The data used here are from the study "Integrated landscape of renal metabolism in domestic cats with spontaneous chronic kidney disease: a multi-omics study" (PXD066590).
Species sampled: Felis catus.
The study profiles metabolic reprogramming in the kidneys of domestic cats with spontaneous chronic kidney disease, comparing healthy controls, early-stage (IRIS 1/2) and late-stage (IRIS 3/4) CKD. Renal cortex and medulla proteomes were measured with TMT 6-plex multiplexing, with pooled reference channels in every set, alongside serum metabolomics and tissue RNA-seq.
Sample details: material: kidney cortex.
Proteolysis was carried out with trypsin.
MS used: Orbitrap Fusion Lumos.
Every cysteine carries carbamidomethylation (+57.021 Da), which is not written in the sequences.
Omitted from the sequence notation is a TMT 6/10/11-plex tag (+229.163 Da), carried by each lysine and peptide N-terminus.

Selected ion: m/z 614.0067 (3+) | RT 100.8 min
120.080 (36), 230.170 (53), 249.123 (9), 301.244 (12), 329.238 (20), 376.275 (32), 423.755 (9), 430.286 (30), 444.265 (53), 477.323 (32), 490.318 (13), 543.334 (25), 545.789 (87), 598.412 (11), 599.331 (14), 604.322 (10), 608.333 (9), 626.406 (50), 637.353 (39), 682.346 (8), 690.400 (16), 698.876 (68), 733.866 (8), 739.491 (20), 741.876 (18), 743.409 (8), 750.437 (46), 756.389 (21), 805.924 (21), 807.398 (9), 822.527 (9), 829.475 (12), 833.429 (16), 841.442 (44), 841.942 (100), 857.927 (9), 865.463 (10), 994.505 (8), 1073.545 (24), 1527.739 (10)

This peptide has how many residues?
Number of residues: 11.

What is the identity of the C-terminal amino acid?
K (lysine).

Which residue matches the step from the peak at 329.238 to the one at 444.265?
The spacing comes out at 115.027. That corresponds to aspartate (D), residue mass 115.027.

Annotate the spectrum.
y1 = 376.275, y2 = 477.323, y3 = 637.353, y4 = 750.437, y5 = 865.463, y6 = 994.505, y9(2+) = 698.876, y10(2+) = 756.389, b1 = 329.238, b2 = 444.265, b3 = 543.334, b4 = 690.400, b5(2+) = 423.755, b7(2+) = 545.789, b9(2+) = 682.346, b5-NH3 = 829.475, b7-NH3 = 1073.545, a1 = 301.244, parent-NH3(3+) = 608.333, imm. F = 120.080, whole tag = 230.170

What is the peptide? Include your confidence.
VDVFREDLCTK, probability 0.99